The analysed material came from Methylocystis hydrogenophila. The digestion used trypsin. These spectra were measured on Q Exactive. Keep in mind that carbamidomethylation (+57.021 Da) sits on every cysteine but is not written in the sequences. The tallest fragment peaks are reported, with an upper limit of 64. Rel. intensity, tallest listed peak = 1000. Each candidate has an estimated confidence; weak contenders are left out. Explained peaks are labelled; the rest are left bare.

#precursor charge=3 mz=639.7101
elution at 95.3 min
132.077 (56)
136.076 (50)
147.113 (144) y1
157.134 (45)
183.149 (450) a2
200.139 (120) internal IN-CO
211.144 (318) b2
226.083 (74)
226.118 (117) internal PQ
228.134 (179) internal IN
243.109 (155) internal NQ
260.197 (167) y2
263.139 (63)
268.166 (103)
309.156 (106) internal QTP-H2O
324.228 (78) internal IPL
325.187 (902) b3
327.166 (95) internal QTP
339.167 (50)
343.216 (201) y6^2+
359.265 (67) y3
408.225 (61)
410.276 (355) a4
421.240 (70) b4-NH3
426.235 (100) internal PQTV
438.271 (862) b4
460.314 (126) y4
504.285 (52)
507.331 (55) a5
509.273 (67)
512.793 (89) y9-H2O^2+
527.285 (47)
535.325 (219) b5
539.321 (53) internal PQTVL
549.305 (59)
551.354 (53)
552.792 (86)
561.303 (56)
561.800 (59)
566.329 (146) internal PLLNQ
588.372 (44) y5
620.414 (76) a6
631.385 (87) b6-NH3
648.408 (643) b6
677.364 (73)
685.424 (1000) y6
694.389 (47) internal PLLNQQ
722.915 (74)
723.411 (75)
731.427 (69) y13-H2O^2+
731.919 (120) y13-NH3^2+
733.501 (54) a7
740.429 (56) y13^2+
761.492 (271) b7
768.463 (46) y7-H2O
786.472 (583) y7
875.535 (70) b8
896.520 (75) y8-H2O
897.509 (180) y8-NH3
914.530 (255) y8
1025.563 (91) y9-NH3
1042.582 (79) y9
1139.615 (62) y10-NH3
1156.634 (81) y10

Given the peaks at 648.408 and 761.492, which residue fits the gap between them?
Measured gap 113.084 versus residue mass 113.084: a match to leucine or isoleucine (L/I).

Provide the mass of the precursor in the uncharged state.
Subtract 1.00728 from the m/z and multiply the result by 3: 1916.108 Da.

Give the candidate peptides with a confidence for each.
PINIPLLNQQTPQTVLK
Confidence in the match: 0.99

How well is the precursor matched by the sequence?
A theoretical m/z of 639.7104 puts the error at -0.5 ppm.

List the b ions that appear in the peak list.
b2, b3, b4, b5, b6, b7 and b8.

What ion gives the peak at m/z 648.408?
That peak, m/z 648.408, is b6: the first 6 residues (PINIPL), charge 1+.

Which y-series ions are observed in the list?
y1, y2, y3, y4, y5, y6, y7, y8, y9, y10 and y13.